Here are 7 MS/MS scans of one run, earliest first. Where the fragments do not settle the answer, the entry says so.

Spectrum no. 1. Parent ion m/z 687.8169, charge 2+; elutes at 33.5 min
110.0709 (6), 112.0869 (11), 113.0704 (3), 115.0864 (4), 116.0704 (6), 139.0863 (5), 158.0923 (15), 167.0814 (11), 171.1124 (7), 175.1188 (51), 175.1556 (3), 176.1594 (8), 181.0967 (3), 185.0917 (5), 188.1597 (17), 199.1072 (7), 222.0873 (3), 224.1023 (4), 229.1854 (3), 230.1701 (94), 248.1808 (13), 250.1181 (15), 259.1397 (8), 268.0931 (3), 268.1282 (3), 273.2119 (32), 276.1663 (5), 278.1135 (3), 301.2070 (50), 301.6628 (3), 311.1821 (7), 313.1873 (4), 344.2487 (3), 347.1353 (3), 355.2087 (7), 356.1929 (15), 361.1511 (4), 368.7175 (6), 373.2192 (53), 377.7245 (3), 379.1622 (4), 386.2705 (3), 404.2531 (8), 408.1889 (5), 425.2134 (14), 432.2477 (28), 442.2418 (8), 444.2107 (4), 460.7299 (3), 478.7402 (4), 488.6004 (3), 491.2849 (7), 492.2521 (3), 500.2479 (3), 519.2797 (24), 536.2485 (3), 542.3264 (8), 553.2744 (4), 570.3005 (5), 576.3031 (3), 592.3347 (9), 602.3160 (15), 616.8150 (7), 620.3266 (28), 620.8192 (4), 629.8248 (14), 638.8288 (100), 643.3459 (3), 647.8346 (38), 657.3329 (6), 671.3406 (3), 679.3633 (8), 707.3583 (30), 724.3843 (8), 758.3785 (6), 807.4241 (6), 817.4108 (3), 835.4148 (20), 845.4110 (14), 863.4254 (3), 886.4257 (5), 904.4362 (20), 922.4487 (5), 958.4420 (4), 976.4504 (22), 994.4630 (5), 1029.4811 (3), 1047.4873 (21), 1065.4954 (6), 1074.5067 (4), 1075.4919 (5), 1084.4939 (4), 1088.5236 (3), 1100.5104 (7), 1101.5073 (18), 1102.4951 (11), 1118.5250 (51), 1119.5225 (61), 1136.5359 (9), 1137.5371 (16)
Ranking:
#1 [TMT6plex]-AMSTSQS[Phospho]PTR	99%
Molecular formula: C49[13C]4H93N15[15N]O22PS
Calculated monoisotopic mass: 1373.6213 Da
Explained intensity: 58%
Assignments: 112.09 imm R-17 | 158.09 y1-17 | 171.11 internal PT-28 | 175.12 y1 | 181.10 internal PT-18 | 199.11 internal PT | 230.17 whole tag | 259.14 y2-17 | 273.21 a1 | 276.17 y2 | 301.21 b1 | 355.21 y3-18 | 356.19 y3-17 | 373.22 y3 | 404.25 a2 | 432.25 b2 | 442.24 y4-98 | 491.28 a3 | 519.28 b3 | 570.30 y5-98 | 592.33 a4 | 602.32 b4-18 | 620.33 b4 | 638.83 precursor-98^2+ | 657.33 y6-98 | 679.36 a5 | 707.36 b5 | 758.38 y7-98 | 807.42 a6 | 817.41 b6-18 | 835.41 b6 | 845.41 y8-98 | 904.44 b7-98 | 976.45 y9-98

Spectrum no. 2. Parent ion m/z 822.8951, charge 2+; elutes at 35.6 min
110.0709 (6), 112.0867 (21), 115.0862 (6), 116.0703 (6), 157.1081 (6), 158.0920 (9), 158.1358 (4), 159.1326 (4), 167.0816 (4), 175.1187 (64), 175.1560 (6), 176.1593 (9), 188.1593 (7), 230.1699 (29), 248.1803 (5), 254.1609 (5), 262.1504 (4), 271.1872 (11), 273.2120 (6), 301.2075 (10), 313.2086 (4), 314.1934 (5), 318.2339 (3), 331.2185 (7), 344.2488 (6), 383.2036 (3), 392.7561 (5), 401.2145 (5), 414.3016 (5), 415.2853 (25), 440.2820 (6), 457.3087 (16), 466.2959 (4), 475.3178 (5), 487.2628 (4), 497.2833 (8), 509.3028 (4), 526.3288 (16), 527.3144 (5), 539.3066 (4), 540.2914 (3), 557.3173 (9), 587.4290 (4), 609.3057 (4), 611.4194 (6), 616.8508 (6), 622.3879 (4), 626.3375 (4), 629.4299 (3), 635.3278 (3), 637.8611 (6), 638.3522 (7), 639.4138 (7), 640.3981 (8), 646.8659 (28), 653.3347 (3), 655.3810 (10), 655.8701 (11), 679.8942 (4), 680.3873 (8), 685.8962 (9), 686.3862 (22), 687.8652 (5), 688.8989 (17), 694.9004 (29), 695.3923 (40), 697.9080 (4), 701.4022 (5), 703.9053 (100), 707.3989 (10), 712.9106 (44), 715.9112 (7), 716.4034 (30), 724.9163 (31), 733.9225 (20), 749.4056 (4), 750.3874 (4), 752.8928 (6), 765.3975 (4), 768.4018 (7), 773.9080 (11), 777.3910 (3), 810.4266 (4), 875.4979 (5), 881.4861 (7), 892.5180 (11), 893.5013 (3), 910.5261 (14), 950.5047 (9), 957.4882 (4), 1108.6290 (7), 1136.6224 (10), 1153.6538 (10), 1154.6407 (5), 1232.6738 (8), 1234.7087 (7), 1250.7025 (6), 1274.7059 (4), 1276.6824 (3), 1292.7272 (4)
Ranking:
#1 [TMT6plex]-ARSLPS[Phospho]S[Phospho]PERR	85%
#2 [TMT6plex]-ARS[Phospho]LPSS[Phospho]PERR	10%
Molecular formula: C59[13C]4H112N21[15N]O25P2
Calculated monoisotopic mass: 1643.7749 Da
Explained intensity: 24%
Assignments (top candidate): 112.09 imm R-17 | 157.11 y1-18 | 158.09 y1-17 | 175.12 y1 | 230.17 whole tag | 273.21 a1 | 301.21 b1 | 313.21 y2-18 | 314.19 y2-17 | 331.22 y2 | 440.28 b2-17 | 457.31 b2 | 526.33 b3-18 | 527.31 b3-17 | 539.31 y4-18 | 540.29 y4-17 | 557.32 y4 | 626.34 y5-98 | 639.41 b4-18 | 640.40 b4-17 | 773.91 precursor-98^2+

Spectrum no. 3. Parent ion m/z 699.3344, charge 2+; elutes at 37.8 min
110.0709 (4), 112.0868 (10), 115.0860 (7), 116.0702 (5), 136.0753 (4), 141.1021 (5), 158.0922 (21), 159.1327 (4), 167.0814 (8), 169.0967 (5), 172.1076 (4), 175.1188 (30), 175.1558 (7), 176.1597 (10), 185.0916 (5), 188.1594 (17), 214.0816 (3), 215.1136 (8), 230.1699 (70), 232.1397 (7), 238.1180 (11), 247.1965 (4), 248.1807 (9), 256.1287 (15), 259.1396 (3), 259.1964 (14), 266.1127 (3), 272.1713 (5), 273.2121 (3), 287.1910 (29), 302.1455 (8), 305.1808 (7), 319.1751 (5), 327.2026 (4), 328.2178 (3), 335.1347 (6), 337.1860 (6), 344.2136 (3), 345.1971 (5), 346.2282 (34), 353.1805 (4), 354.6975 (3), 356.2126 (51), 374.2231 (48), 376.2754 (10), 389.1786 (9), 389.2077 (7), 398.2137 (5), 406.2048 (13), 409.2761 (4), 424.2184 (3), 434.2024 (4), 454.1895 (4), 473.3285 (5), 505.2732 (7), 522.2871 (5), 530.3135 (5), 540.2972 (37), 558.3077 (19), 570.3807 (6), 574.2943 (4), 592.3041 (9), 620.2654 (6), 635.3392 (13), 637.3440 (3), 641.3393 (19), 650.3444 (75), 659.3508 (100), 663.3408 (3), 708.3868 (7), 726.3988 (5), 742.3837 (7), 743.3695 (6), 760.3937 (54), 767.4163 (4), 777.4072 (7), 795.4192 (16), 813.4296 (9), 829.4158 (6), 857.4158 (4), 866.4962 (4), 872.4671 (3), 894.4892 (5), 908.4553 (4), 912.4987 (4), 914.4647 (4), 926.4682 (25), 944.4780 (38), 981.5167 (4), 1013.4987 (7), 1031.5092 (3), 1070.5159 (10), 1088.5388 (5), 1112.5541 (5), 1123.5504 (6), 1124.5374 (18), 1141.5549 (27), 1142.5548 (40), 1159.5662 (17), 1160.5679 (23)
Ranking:
#1 [TMT6plex]-GS[Phospho]PSPASVSSGR	95%
Molecular formula: C51[13C]4H94N16[15N]O23P
Calculated monoisotopic mass: 1396.6551 Da
Explained intensity: 51%
Assignments: 112.09 imm R-17 | 141.10 internal PA-28 | 158.09 y1-17 | 167.08 internal PS-18 | 169.10 internal PA | 175.12 y1 | 185.09 internal PS | 215.11 y2-17 | 230.17 whole tag | 232.14 y2 | 238.12 internal SPA-18 | 256.13 internal SPA | 259.20 a1 | 287.19 b1 | 302.15 y3-17 | 319.18 y3 | 353.18 internal PSPA | 356.21 b2-98 | 389.18 y4-17 | 406.20 y4 | 424.22 y9^2+ | 454.19 b2 | 505.27 y5 | 540.30 b4-98 | 574.29 y6-18 | 592.30 y6 | 620.27 b4-18 | 637.34 b5-98 | 650.34 precursor-98^2+ | 663.34 y7 | 708.39 b6-98 | 742.38 y8-18 | 743.37 y8-17 | 760.39 y8 | 795.42 b7-98 | 829.42 y9-18 | 894.49 b8-98 | 926.47 y10-18 | 944.48 y10 | 981.52 b9-98 | 1013.50 y11-98

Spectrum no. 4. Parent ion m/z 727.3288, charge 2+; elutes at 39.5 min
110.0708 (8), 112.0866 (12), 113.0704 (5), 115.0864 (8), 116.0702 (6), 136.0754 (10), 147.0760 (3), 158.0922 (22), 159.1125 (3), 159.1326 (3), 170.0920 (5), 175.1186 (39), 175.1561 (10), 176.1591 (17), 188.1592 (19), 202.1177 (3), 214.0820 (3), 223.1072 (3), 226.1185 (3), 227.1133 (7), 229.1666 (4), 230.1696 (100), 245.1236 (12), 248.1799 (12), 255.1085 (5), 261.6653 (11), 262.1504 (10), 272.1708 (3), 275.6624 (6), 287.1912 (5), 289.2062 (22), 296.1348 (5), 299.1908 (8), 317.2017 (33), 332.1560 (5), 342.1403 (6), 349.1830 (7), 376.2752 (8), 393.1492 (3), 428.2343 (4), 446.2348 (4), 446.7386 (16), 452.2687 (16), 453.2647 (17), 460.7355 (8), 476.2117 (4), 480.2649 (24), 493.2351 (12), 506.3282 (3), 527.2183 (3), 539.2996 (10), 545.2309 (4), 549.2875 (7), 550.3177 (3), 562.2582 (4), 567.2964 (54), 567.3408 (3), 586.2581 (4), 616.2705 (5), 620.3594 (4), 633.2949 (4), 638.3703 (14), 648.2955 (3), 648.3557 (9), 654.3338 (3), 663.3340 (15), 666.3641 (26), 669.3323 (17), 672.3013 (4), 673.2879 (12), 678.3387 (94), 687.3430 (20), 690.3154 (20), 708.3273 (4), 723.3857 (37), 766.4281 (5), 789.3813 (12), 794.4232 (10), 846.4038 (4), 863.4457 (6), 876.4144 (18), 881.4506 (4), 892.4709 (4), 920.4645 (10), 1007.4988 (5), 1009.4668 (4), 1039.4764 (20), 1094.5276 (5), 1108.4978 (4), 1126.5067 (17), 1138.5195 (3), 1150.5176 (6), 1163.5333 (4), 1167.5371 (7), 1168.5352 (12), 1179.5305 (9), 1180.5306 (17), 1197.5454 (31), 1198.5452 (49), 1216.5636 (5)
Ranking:
#1 [TMT6plex]-SYSVGAS[Phospho]GSSSR	98%
Molecular formula: C53[13C]4H94N16[15N]O25P
Calculated monoisotopic mass: 1452.6449 Da
Explained intensity: 57%
Assignments: 112.09 imm R-17 | 136.08 imm Y | 158.09 y1-17 | 175.12 y1 | 230.17 whole tag | 245.12 y2-17 | 262.15 y2 | 289.21 a1 | 317.20 b1 | 332.16 y3-17 | 349.18 y3 | 452.27 a2 | 476.21 y5-17 | 480.26 b2 | 493.24 y5 | 539.30 a3 | 549.29 b3-18 | 562.26 y6-98 | 567.30 b3 | 633.29 y7-98 | 638.37 a4 | 648.36 b4-18 | 666.36 b4 | 678.34 precursor-98^2+ | 690.32 y8-98 | 723.39 b5 | 766.43 a6 | 789.38 y9-98 | 794.42 b6 | 863.45 b7-98 | 876.41 y10-98 | 920.46 b8-98 | 1007.50 b9-98 | 1039.48 y11-98 | 1094.53 b10-98

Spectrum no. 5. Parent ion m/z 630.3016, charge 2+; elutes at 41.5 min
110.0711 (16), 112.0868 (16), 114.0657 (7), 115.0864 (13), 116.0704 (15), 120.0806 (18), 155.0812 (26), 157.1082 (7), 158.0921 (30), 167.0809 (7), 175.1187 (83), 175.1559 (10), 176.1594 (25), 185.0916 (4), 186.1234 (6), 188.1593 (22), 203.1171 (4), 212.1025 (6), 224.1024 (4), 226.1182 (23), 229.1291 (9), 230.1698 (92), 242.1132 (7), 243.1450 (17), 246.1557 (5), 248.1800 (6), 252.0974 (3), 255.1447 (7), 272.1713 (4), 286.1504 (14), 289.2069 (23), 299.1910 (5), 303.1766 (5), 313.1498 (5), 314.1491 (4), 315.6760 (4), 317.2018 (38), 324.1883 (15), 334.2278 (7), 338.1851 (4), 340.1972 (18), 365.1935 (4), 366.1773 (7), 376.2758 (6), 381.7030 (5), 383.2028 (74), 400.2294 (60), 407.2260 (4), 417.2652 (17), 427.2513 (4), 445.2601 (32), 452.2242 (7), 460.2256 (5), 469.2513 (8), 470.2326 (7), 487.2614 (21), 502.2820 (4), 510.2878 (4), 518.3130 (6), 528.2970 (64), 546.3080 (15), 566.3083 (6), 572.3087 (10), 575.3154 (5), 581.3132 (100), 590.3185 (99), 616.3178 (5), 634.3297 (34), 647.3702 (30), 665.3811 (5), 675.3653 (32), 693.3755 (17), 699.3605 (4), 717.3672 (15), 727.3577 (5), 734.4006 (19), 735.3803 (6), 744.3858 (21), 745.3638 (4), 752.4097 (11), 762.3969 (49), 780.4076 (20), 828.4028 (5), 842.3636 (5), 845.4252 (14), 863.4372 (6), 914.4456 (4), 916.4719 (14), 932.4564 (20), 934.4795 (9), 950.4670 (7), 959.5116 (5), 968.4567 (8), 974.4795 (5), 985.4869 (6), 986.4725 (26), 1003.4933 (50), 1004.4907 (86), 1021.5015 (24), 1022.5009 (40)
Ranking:
#1 [TMT6plex]-SQT[Phospho]FSPGAR	75%
#2 [TMT6plex]-SQTFS[Phospho]PGAR	20%
Assignments (top candidate): 112.09 imm R-17 | 120.08 imm F | 155.08 internal PG | 157.11 y1-18 | 158.09 y1-17 | 167.08 internal SP-18 | 175.12 y1 | 185.09 internal SP | 224.10 internal SPG-18 | 226.12 internal PGA | 229.13 y2-17 | 230.17 whole tag | 242.11 internal SPG | 246.16 y2 | 286.15 y3-17 | 289.21 a1 | 303.18 y3 | 313.15 internal SPGA | 317.20 b1 | 383.20 y4-17 | 400.23 y4 | 417.27 a2 | 427.25 b2-18 | 445.26 b2 | 469.25 y5-18 | 470.23 y5-17 | 487.26 y5 | 528.30 b3-98 | 581.31 precursor-98^2+ | 616.32 y6-18 | 634.33 y6 | 675.37 b4-98 | 717.37 y7-98 | 762.40 b5-98 | 842.36 b5-18 | 845.43 y8-98 | 916.47 b7-98

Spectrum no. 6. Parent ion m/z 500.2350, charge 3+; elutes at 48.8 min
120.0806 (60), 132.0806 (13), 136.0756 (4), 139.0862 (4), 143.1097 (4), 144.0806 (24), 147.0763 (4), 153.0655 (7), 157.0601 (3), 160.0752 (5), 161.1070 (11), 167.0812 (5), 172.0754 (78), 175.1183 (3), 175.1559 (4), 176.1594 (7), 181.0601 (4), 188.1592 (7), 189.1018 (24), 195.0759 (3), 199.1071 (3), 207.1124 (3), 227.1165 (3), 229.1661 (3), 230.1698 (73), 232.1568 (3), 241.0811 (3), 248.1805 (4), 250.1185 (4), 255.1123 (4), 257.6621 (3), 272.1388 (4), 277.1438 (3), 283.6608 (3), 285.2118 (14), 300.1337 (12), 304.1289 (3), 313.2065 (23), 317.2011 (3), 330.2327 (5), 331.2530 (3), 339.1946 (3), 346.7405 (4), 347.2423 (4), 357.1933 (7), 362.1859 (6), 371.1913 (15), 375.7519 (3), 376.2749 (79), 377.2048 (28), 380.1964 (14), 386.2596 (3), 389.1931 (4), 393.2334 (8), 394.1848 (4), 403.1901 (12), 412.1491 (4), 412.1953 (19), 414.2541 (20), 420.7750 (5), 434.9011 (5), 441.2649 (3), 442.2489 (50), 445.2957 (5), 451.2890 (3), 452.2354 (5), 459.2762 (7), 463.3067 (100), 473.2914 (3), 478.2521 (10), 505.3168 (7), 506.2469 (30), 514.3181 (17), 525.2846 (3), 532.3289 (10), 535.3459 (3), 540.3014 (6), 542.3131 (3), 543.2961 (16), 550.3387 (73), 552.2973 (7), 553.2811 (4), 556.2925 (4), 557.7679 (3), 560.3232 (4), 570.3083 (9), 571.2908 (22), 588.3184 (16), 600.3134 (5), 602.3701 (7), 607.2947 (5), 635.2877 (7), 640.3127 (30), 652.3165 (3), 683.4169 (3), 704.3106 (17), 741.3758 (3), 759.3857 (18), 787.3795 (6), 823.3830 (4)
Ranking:
#1 [TMT6plex]-M[Oxidation]EES[Phospho]FSSK[TMT6plex]	99%
Molecular formula: C55[13C]8H102N11[15N]2O24PS
Calculated monoisotopic mass: 1497.6828 Da
Explained intensity: 47%
Assignments: 120.08 imm F | 230.17 whole tag | 232.16 y2^2+ | 376.27 y1 | 377.20 b1 | 442.25 b2-64 | 445.30 y2-18 | 463.31 y2 | 478.25 a2 | 506.25 b2 | 532.33 y3-18 | 550.34 y3 | 571.29 b3-64 | 607.29 a3 | 635.29 b3 | 704.31 b4-98

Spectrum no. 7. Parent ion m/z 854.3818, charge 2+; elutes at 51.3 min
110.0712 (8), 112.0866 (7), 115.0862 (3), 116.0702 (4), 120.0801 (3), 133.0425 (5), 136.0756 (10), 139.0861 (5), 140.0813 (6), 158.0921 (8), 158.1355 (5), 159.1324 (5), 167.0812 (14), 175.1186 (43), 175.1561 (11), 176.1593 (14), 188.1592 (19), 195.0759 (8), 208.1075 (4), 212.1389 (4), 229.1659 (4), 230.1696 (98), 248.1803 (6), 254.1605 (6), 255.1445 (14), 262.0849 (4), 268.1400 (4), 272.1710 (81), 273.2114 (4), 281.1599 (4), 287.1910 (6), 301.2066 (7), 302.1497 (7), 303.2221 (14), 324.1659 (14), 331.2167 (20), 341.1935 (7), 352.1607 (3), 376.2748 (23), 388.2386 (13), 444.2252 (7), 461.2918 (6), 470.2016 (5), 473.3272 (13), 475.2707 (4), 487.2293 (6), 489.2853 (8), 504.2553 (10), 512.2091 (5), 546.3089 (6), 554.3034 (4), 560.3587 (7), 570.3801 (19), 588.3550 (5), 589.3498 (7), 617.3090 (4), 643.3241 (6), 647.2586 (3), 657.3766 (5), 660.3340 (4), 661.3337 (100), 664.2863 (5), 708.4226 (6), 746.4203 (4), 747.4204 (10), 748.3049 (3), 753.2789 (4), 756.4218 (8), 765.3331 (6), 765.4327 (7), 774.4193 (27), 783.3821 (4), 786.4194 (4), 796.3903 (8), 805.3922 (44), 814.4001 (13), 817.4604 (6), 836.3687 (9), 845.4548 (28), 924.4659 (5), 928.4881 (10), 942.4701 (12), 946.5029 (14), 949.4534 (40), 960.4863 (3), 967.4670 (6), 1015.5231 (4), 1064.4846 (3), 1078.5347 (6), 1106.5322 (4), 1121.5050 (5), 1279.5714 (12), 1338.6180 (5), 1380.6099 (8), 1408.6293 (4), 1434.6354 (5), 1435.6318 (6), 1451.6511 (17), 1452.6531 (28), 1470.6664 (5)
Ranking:
#1 [TMT6plex]-TGTGDIATC[Carbamidomethyl]YS[Phospho]PR	99%
Molecular formula: C65[13C]4H112N18[15N]O27PS
Calculated monoisotopic mass: 1706.7538 Da
Explained intensity: 60%
Assignments: 112.09 imm R-17 | 133.04 imm C(cam) | 136.08 imm Y | 158.09 y1-17 | 175.12 y1 | 230.17 whole tag | 254.16 y2-18 | 255.14 y2-17 | 262.08 internal TC[Carbamidomethyl] | 272.17 y2 | 303.22 a1 | 331.22 b1 | 341.19 y3-98 | 388.24 b2 | 461.29 a3 | 489.29 b3 | 504.26 y4-98 | 546.31 b4 | 643.32 b5-18 | 661.33 b5 | 664.29 y5-98 | 746.42 a6 | 765.33 y6-98 | 774.42 b6 | 805.39 precursor-98^2+ | 817.46 a7 | 836.37 y7-98 | 845.45 b7 | 928.49 b8-18 | 946.50 b8 | 949.45 y8-98 | 1064.48 y9-98 | 1078.53 a9 | 1106.53 b9 | 1121.51 y10-98 | 1279.57 y12-98 | 1338.62 b11-98

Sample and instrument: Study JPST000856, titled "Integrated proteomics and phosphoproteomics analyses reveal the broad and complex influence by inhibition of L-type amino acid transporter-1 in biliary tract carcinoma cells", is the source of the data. Material from Homo sapiens was analysed. Sample details: strain: KKU-213; material: biliary tract cancer cells; extract: IMAC phosphopeptide enrichment. Proteolytic enzyme: trypsin. Spectra from Q Exactive.